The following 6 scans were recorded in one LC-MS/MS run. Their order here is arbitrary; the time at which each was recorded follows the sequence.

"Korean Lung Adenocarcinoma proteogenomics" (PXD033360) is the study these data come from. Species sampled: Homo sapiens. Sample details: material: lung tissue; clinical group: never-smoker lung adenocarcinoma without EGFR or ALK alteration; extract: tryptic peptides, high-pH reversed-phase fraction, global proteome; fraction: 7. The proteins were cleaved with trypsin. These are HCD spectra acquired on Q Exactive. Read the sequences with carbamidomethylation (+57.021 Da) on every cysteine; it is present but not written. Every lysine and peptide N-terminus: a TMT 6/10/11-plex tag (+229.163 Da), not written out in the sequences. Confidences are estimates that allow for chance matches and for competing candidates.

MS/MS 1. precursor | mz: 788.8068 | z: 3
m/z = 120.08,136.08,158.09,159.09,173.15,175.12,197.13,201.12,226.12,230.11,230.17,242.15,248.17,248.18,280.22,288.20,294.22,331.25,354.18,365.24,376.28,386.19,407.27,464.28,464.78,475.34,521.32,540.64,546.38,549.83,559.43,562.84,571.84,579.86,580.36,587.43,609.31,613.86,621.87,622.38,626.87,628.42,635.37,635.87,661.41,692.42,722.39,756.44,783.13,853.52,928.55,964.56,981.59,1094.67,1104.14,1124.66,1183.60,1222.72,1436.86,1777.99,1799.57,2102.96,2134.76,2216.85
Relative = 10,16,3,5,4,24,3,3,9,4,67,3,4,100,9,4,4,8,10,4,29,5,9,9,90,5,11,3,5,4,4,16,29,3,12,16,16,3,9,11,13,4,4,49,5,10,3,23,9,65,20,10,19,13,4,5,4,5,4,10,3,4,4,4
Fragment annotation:
* 158.09 = y1-NH3
* 175.12 = y1
* 226.12 = int. QP
* 230.11 = int. TQ
* 230.17 = whole tag
* 242.15 = int. QI
* 288.20 = y2
* 294.22 = b1(2+)
* 354.18 = int. QPQ
* 407.27 = b3(2+)
* 464.78 = b4(2+)
* 521.32 = b5(2+)
* 559.43 = a1
* 562.84 = b6-H2O(2+)
* 571.84 = b6(2+)
* 587.43 = b1
* 626.87 = b7-H2O(2+)
* 628.42 = y5
* 635.87 = b7(2+)
* 692.42 = b8(2+)
* 756.44 = b9(2+)
* 783.13 = prec-NH3(3+)
* 853.52 = y7
* 928.55 = b4
* 964.56 = y8-NH3
* 981.59 = y8
* 1094.67 = y9
* 1124.66 = b6-H2O
* 1222.72 = y10
* 1436.86 = y12
* 1777.99 = y15
ID: KPEDITQIQPQQLVLR - confident
Elution time: 148.9 minutes

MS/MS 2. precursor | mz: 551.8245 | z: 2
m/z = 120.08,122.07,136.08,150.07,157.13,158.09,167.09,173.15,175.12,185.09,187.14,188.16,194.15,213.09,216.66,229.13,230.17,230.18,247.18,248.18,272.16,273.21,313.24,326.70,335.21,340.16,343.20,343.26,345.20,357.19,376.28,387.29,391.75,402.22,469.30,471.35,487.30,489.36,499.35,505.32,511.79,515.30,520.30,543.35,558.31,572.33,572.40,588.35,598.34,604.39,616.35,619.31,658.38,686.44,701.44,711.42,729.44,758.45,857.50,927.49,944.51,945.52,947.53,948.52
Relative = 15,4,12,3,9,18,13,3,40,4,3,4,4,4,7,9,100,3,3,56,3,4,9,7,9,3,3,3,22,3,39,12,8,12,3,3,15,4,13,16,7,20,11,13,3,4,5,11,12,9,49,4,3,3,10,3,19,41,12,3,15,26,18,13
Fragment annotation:
* 158.09 = y1-NH3
* 175.12 = y1
* 229.13 = y2-NH3
* 230.17 = whole tag
* 272.16 = int. GIT
* 343.20 = int. TIQ
* 345.20 = b1
* 357.19 = y3-NH3
* 402.22 = b2
* 487.30 = y4
* 515.30 = b3
* 588.35 = y5
* 598.34 = b4-H2O
* 616.35 = b4
* 701.44 = y6
* 711.42 = b5-H2O
* 729.44 = b5
* 758.45 = y7
* 857.50 = b6
ID: DGITIQAR - confident
Elution time: 106.4 minutes

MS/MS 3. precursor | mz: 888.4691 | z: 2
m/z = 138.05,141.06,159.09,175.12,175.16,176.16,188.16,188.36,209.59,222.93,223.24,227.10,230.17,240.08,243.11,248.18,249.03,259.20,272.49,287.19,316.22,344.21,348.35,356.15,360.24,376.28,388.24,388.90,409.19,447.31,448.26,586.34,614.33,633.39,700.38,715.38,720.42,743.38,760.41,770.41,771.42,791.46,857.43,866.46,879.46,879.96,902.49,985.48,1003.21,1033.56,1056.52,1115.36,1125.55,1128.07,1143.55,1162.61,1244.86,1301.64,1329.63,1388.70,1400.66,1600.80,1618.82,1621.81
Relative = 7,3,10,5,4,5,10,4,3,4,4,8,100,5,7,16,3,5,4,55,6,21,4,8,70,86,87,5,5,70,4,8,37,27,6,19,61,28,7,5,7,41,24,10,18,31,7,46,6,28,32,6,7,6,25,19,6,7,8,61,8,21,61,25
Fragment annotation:
* 159.09 = imm(W)
* 227.10 = int. PE
* 230.17 = whole tag
* 243.11 = int. NQ
* 259.20 = a1
* 287.19 = b1
* 356.15 = int. PEE
* 360.24 = a2
* 376.28 = y1
* 388.24 = b2
* 447.31 = y2
* 586.34 = a4
* 614.33 = b4
* 633.39 = y3
* 715.38 = a5
* 720.42 = y4
* 743.38 = b5
* 791.46 = y5
* 857.43 = b6
* 879.46 = prec-H2O(2+)
* 879.96 = prec-NH3(2+)
* 902.49 = y6-NH3
* 985.48 = b7
* 1033.56 = y7
* 1056.52 = b8
* 1125.55 = b9-H2O
* 1143.55 = b9
* 1162.61 = y8
* 1301.64 = a10
* 1329.63 = b10
* 1388.70 = y10
* 1400.66 = b11
ID: GTPEENQASWAK - confident
Elution time: 115.1 minutes

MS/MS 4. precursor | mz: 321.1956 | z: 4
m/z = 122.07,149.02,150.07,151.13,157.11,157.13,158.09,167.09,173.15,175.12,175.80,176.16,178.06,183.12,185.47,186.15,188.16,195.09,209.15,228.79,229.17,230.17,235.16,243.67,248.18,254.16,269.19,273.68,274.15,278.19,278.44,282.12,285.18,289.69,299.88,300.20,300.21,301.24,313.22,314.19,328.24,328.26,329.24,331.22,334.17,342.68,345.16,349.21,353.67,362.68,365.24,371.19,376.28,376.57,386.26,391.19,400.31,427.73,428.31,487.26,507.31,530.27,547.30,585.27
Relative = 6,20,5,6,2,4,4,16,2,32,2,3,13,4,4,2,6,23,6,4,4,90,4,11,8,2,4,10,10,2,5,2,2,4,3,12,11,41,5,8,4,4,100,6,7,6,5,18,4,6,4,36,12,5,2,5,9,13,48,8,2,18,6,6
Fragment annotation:
* 157.11 = y1-H2O
* 158.09 = y1-NH3
* 167.09 = int. GH-CO
* 175.12 = y1
* 195.09 = int. GH
* 228.79 = y5(3+)
* 230.17 = whole tag
* 274.15 = y4(2+)
* 282.12 = int. GHS
* 301.24 = a1
* 314.19 = y2-NH3
* 329.24 = b1
* 331.22 = y2
* 334.17 = y5-NH3(2+)
* 342.68 = y5(2+)
* 362.68 = y6-NH3(2+)
* 371.19 = y6(2+)
* 400.31 = a2
* 427.73 = y7(2+)
* 428.31 = b2
* 530.27 = y4-NH3
* 547.30 = y4
ID: VVLGHSERR - confident
Elution time: 71.0 minutes

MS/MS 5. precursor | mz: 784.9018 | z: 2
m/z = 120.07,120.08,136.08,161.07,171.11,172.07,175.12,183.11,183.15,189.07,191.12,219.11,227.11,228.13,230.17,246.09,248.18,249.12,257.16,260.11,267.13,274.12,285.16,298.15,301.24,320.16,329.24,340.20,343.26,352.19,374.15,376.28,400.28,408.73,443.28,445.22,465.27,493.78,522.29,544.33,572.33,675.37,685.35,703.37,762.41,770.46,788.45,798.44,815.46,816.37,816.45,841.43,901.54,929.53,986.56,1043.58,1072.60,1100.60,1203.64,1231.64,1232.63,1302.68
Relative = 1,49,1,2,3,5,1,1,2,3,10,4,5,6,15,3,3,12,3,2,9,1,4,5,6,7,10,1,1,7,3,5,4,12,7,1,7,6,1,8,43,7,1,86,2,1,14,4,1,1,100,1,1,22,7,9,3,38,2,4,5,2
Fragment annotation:
* 120.07 = y1
* 120.08 = imm(F)
* 161.07 = int. GM-CO
* 171.11 = int. IG
* 172.07 = int. GGG
* 189.07 = int. GM
* 191.12 = int. AF-CO
* 219.11 = int. AF
* 228.13 = int. IGG
* 230.17 = whole tag
* 246.09 = int. GGM
* 249.12 = y2-H2O
* 260.11 = int. GMA
* 267.13 = y2
* 285.16 = int. IGGG
* 301.24 = a1
* 320.16 = y3-H2O
* 329.24 = b1
* 443.28 = b2
* 544.33 = a3
* 572.33 = b3
* 675.37 = a4
* 685.35 = b4-H2O
* 703.37 = b4
* 788.45 = a5
* 798.44 = b5-H2O
* 816.45 = b5
* 901.54 = a6
* 929.53 = b6
* 986.56 = b7
* 1043.58 = b8
* 1072.60 = a9
* 1100.60 = b9
* 1203.64 = a10
* 1231.64 = b10
* 1302.68 = b11
ID: VNEMIIGGGMAFT - confident
Elution time: 177.0 minutes

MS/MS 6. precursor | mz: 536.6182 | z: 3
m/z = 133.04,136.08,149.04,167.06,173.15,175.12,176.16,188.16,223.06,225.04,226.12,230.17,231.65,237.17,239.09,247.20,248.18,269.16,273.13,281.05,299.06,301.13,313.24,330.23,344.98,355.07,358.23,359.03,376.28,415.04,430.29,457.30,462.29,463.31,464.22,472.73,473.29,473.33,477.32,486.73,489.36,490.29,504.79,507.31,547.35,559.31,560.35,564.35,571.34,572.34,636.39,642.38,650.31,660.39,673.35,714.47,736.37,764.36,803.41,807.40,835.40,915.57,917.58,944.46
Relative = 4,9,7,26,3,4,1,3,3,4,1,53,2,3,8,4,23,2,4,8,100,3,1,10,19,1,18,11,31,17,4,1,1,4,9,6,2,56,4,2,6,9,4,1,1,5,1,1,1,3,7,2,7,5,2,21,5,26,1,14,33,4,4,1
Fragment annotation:
* 133.04 = imm(C(cam))
* 136.08 = imm(Y)
* 230.17 = whole tag
* 237.17 = y2(2+)
* 376.28 = y1
* 462.29 = a2
* 473.33 = y2
* 486.73 = b6(2+)
* 490.29 = b2
* 636.39 = y3
* 650.31 = b3
* 736.37 = a4
* 764.36 = b4
* 807.40 = a5
* 835.40 = b5
ID: PYCNAHYPK - confident
Elution time: 98.3 minutes